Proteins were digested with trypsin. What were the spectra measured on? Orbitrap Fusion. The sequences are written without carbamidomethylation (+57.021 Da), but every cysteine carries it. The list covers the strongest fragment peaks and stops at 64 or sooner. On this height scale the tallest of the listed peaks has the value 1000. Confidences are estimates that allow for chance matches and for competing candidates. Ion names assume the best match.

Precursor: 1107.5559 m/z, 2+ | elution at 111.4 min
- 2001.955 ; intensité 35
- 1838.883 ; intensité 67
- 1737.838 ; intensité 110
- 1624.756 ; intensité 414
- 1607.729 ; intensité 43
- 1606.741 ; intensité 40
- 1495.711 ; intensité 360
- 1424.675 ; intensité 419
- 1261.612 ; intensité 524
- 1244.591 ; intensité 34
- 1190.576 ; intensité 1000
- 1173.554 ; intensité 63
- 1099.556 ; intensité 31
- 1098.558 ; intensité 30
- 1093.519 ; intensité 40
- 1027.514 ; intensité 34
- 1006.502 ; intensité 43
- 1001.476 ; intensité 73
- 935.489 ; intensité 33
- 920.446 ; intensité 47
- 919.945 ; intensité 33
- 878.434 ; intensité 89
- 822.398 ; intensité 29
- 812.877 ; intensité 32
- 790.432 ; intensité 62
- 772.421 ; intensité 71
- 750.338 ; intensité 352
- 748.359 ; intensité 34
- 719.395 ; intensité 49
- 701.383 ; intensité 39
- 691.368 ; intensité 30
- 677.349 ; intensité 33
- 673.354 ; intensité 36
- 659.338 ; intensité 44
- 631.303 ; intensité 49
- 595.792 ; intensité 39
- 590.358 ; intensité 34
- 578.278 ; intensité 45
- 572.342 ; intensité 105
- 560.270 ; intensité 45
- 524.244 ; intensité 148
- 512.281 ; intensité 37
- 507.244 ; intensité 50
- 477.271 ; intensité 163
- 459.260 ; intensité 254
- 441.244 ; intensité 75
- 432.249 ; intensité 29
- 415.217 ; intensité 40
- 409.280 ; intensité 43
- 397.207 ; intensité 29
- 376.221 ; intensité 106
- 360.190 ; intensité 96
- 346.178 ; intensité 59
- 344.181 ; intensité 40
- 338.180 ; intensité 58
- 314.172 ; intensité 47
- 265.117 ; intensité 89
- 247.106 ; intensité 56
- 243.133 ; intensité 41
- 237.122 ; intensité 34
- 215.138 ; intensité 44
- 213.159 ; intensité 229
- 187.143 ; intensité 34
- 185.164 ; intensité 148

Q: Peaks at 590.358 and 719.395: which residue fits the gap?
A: The gap amounts to 129.037; the matching residue is glutamate (E) at residue mass 129.043.

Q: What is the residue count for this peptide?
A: It has 19 residues.

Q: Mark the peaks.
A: 338.18 y2; 524.24 y4; 750.34 y6; 878.43 y7; 1093.52 y9; 1190.58 y10; 595.79 y10 2+; 1261.61 y11; 631.30 y11 2+; 1424.68 y12; 1495.71 y13; 748.36 y13 2+; 1624.76 y14; 812.88 y14 2+; 1737.84 y15; 1838.88 y16; 919.95 y16 2+; 2001.96 y17; 1001.48 y17 2+; 213.16 b2; 376.22 b3; 477.27 b4; 590.36 b5; 719.40 b6; 790.43 b7; 1173.55 y10-NH3; 1244.59 y11-NH3; 1606.74 y14-H2O; 1607.73 y14-NH3; 459.26 b4-H2O; 572.34 b5-H2O; 701.38 b6-H2O; 772.42 b7-H2O; 935.49 b8-H2O; 185.16 a2; 187.14 internal-TI-CO; 215.14 internal-TI; 237.12 internal-YT-CO; 243.13 internal-IE; 247.11 internal-YT-H2O; 265.12 internal-YT; 314.17 internal-IEA; 344.18 internal-TIE; 415.22 internal-TIEA; 441.24 internal-PSQK; 507.24 internal-YTIE; 920.45 y16 2+ 13C

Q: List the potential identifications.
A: LVYTIEAYAPSQKPEGERY (confident, 99%)

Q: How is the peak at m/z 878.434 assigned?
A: The ion y7 accounts for m/z 878.434: the last 7 residues (KPEGERY), charge 1+.

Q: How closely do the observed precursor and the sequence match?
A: That is an error of -1.4 ppm, since the calculated m/z is 1107.5575.